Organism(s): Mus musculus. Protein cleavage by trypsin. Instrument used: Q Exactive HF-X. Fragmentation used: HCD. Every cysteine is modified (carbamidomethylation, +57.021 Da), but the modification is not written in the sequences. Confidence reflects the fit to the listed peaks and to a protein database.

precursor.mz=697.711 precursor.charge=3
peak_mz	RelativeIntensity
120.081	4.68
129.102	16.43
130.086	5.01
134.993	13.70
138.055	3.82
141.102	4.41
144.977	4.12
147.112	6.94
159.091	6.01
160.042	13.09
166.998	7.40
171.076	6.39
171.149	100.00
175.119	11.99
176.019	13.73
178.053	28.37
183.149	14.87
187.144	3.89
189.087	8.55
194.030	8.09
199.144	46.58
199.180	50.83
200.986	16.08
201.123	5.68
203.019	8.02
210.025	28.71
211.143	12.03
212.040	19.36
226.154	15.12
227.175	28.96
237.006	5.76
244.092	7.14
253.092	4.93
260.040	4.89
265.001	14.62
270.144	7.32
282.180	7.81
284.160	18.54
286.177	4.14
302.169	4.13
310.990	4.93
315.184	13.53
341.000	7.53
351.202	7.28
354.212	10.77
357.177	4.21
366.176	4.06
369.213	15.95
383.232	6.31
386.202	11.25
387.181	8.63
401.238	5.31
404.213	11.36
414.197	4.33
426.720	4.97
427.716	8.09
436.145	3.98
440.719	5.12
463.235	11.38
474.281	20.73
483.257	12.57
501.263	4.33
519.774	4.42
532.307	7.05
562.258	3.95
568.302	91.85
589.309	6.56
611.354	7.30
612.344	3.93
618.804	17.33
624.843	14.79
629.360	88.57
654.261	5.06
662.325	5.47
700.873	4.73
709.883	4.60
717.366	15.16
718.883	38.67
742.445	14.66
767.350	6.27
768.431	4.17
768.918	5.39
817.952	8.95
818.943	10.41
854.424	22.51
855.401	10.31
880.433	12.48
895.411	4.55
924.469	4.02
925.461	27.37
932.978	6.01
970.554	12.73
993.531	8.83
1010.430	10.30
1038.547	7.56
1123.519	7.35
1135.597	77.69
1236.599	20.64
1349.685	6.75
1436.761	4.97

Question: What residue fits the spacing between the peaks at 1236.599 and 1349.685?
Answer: A gap of 113.086 fits leucine or isoleucine (L/I), residue mass 113.084.

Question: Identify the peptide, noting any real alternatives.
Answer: LLLDHQCLQDLLPKQEK
Certainty: 0.99

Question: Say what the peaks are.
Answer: 629.360 [y5], 199.180 [a2], 227.175 [b2], 1236.599 [b10], 618.804 [b10++], 129.102 [y1-H2O], 742.445 [y6], 315.184 [y5++], 970.554 [y8], 483.257 [internal-PKQE], 880.433 [b7], 404.213 [y3], 386.202 [y3-H2O], 354.212 [internal-PKQ], 611.354 [y5-H2O], 532.307 [y4], 147.112 [y1], 1349.685 [b11], 932.978 [y15++], 440.719 [b7++], 130.086 [y1-NH3], 357.177 [internal-LQD], 366.176 [internal-LDH], 924.469 [y15-NH3++]

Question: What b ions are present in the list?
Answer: b2, b7, b10 and b11.

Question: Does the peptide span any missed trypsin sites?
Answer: Yes: after K14 (1 in all).